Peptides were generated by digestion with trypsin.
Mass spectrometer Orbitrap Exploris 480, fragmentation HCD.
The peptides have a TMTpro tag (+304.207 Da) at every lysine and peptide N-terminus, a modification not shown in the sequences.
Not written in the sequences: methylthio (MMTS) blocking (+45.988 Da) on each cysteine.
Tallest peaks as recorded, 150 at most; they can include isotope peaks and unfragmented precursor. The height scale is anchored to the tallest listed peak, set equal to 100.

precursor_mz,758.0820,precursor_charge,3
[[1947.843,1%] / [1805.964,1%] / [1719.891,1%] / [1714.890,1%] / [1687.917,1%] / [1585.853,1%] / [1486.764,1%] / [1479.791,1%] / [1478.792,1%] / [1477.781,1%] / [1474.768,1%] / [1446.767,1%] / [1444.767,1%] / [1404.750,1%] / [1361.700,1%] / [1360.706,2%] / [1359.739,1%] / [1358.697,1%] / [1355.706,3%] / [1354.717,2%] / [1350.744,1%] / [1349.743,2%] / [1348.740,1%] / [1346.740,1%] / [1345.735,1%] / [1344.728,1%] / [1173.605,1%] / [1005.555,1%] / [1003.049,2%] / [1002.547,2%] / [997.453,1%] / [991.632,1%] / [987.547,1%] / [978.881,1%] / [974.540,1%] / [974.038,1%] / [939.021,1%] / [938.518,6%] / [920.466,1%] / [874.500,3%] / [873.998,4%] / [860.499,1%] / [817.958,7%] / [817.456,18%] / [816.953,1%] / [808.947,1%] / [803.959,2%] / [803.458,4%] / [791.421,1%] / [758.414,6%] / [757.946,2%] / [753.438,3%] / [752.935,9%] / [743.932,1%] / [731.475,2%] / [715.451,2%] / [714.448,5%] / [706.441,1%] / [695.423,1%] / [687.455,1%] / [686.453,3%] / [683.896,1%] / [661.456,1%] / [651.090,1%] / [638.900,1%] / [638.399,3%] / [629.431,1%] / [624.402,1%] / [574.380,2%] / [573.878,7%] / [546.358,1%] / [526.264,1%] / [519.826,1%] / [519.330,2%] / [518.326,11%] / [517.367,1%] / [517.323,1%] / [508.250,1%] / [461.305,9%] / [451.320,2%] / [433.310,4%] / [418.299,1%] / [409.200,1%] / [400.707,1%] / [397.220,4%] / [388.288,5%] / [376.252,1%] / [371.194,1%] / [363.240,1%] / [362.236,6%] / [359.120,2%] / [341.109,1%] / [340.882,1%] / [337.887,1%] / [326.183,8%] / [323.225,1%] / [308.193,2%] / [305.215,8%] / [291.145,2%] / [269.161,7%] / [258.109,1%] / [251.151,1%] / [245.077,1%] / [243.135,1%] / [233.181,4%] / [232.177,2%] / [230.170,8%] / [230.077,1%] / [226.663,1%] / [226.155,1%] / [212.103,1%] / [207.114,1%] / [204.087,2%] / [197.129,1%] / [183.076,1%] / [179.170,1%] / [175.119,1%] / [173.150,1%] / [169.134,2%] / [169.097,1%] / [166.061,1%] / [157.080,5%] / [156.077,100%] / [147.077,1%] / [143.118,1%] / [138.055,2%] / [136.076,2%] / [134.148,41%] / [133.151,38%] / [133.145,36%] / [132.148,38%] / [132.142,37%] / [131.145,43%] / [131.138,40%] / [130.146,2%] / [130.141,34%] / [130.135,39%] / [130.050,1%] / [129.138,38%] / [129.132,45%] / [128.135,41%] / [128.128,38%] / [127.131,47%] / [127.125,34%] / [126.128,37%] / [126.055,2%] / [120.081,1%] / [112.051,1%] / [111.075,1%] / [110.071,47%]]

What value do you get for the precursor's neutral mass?
The expression (m/z − 1.00728) × 3 evaluates to 2271.224 Da.

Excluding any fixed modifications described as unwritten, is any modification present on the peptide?
No modification to report.

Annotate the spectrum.
156.077 y1
269.161 y2
326.183 y3
397.220 y4
526.264 y5
997.453 y9
362.236 b1
461.305 b2
518.326 b3
714.448 b5
573.878 b6++
638.399 b7++
695.423 b8++
752.935 b9++
817.456 b10++
873.998 b11++
938.518 b12++
974.038 b13++
1002.547 b14++
251.151 y2-H2O
508.250 y5-H2O
743.932 b9-H2O++
808.947 b10-NH3++
433.310 a2
686.453 a5
169.134 internal-PV-CO
197.129 internal-PV
230.077 internal-ND
243.135 internal-EI
245.077 internal-DE
258.109 internal-EAG
341.109 internal-END-H2O
359.120 internal-END
371.194 internal-IEAG
629.431 internal-PVK
791.421 internal-KEND
987.547 internal-PVKEND
110.071 immonium H
305.215 intact tag
126.128 reporter
127.125 reporter
127.131 reporter
128.128 reporter
128.135 reporter
129.132 reporter
129.138 reporter
130.135 reporter
130.141 reporter
130.146 reporter
131.138 reporter
131.145 reporter
132.142 reporter
132.148 reporter
133.145 reporter
133.151 reporter
134.148 reporter
111.075 immonium H isotope
157.080 y1 isotope
363.240 b1 isotope
519.330 b3 isotope
574.380 b6++ isotope
638.900 b7++ isotope
687.455 a5 isotope
715.451 b5 isotope
753.438 b9++ isotope
817.958 b10++ isotope
874.500 b11++ isotope
939.021 b12++ isotope
974.540 b13++ isotope
1003.049 b14++ isotope

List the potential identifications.
GVGPVKENDEIEAGIH (prob. 0.99)

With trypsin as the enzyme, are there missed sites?
No cut occurred after K6, so the count is 1.